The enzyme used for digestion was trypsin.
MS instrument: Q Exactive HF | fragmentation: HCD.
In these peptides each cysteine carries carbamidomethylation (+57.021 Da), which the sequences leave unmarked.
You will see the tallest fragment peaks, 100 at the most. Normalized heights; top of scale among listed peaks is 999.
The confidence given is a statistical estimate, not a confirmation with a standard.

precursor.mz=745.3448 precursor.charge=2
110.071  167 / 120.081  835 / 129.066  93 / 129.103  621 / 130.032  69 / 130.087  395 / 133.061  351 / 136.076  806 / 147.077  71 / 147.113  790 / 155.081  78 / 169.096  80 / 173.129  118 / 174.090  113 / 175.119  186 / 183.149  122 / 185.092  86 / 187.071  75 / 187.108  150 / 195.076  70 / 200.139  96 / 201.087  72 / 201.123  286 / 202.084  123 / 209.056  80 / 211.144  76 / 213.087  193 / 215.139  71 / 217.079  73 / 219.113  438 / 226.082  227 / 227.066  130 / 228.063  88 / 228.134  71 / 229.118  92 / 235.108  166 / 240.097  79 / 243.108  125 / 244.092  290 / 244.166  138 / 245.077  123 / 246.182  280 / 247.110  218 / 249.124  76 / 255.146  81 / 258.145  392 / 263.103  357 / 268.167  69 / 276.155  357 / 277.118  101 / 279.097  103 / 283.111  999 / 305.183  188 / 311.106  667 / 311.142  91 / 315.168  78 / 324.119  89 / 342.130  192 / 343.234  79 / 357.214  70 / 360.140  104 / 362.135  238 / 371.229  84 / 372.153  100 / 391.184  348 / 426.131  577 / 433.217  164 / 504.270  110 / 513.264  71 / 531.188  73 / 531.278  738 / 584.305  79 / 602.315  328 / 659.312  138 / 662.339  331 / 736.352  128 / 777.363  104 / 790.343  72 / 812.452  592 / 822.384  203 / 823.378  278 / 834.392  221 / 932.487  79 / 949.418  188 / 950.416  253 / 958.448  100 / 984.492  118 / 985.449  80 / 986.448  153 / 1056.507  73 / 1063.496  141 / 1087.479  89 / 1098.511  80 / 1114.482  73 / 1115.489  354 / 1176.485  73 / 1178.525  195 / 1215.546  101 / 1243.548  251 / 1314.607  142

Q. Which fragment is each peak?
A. y_1 at 147.11; y_3 at 305.18; y_5 at 531.28; y_6 at 602.32; y_8 at 812.45; y_10 at 984.49; b_2 at 263.10; y_1-H2O at 129.10; y_1-NH3 at 130.09; y_5-H2O at 513.26; y_6-H2O at 584.31; a_2 at 235.11; imm(F) at 120.08

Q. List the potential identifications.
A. FDENGDPIAPEGTK [confident]

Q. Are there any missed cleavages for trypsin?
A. No missed sites.

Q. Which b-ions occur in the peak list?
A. b2.